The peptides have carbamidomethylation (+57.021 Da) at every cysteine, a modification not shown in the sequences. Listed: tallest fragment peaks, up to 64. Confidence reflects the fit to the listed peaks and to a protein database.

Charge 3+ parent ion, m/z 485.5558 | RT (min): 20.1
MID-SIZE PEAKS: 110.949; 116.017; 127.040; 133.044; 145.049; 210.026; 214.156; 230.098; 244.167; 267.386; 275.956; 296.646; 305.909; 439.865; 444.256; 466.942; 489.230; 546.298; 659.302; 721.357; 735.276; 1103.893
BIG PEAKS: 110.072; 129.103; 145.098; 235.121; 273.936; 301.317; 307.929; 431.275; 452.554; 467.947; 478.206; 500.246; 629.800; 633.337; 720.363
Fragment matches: 110.072 [imm. H], 129.103 [y1-H2O+], 133.044 [imm. C(cam)], 235.121 [b2+], 431.275 [y4+], 439.865 [y12+++], 478.206 [b4+], 489.230 [y9++], 546.298 [y5+], 633.337 [y6+], 659.302 [y12++], 720.363 [y7+], 721.357 [y7+ isotope], 735.276 [b6+]
Top hit: HPQDPCSSDAGRK
Confidence: high, 99%
Mods: only the fixed ones
Calculated monoisotopic mass: 1453.6368 Da
Error: +6.0 ppm
Explained intensity: 39%
Bond coverage: 7 of 12
Precursor neutral mass: 1453.646 Da
Residues whose order the peaks leave open: Q3-D4, P5-C6, A10-K13

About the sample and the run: This sample is of Homo sapiens origin. Sample conditions: material: explant culture medium; clinical group: normal (Collins grade 0-1); treatment: no treatment; time: pooled medium days 3-21; medium: low-glucose phenol red-free DMEM. Digestion enzyme: trypsin. Fragmentation: HCD; instrument: Q Exactive HF-X.